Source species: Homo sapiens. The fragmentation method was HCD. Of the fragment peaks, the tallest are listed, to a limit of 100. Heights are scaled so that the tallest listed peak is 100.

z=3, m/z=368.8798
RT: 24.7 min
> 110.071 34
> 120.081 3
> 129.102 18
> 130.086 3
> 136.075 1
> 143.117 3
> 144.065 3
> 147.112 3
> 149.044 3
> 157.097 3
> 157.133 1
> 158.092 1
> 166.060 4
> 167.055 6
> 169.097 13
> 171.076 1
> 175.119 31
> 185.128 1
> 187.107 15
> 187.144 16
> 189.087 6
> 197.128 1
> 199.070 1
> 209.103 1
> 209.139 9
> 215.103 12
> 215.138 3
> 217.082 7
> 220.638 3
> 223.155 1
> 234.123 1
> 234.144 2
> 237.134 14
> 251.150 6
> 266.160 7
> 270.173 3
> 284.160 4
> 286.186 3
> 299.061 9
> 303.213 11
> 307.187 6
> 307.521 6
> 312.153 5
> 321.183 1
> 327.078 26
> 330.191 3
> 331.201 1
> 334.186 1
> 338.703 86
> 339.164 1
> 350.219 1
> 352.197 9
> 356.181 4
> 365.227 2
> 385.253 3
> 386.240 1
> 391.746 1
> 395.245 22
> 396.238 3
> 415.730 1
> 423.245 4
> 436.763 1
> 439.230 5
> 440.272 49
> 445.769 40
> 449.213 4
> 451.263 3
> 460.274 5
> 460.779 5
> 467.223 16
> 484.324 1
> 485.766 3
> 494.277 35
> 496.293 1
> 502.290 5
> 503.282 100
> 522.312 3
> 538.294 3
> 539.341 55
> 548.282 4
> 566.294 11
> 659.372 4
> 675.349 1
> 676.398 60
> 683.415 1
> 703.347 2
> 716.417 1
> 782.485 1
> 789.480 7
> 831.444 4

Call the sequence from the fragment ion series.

Neutral precursor mass: 1103.618 Da, from m/z 368.8798 at charge 3+.

y-ion ladder, read starting at the C-terminus, from H2O plus a proton (19.018):
y1 175.119: +156.101 = R
y2 303.213: +128.094 = K
y3 440.272: +137.059 = H
y4 539.341: +99.069 = V
y5 676.398: +137.057 = H
y6 789.480: +113.082 = L/I
Beyond the last y ion, up to the whole peptide (MH+): 315.14 = a stretch that the mass alone does not identify

For the b series, read from the N-terminus and start from a proton (1.007):
b2 215.103: +214.096 = perhaps D + V (order unknown)
b 566.294: +351.191 = a stretch that the mass alone does not identify

Across the two ladders, b 215.103 to the complement of y 789.480: 101.05 = T

The steps fix [214.096 Da]TLHVHKR, where a mass stands for residues that they leave open. Each L may be isoleucine.

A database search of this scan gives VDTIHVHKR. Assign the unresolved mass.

Gap 214.096 -> VD (214.095)
Whole peptide: calculated 1103.620 Da, measured 1103.618.

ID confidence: high, 99%
Peak labels:
m/z 110.071: immonium H
m/z 158.092: y1-NH3
m/z 175.119: y1
m/z 187.107: a2
m/z 187.144: int. TI-CO
m/z 189.087: int. DT-CO
m/z 197.128: int. TI-H2O
m/z 199.070: int. DT-H2O
m/z 209.139: int. HV-CO
m/z 215.103: b2
m/z 215.138: int. TI
m/z 217.082: int. DT
m/z 220.638: y3^2+
m/z 223.155: int. IH-CO
m/z 237.134: int. HV
m/z 251.150: int. IH
m/z 266.160: int. HK
m/z 270.173: y4^2+
m/z 286.186: y2-NH3
m/z 303.213: y2
m/z 330.191: y5-NH3^2+
m/z 334.186: int. TIH-H2O
m/z 338.703: y5^2+
m/z 350.219: int. IHV
m/z 352.197: int. TIH
m/z 365.227: int. VHK
m/z 395.245: y6^2+
m/z 423.245: y3-NH3
m/z 436.763: y7-H2O^2+
m/z 440.272: y3
m/z 445.769: y7^2+
m/z 451.263: int. TIHV
m/z 467.223: int. DTIH
m/z 494.277: y8-H2O^2+
m/z 502.290: int. HVHK
m/z 503.282: y8^2+
m/z 522.312: y4-NH3
m/z 538.294: a5
m/z 539.341: y4
m/z 548.282: b5-H2O
m/z 566.294: b5
m/z 659.372: y5-NH3
m/z 676.398: y5
m/z 789.480: y6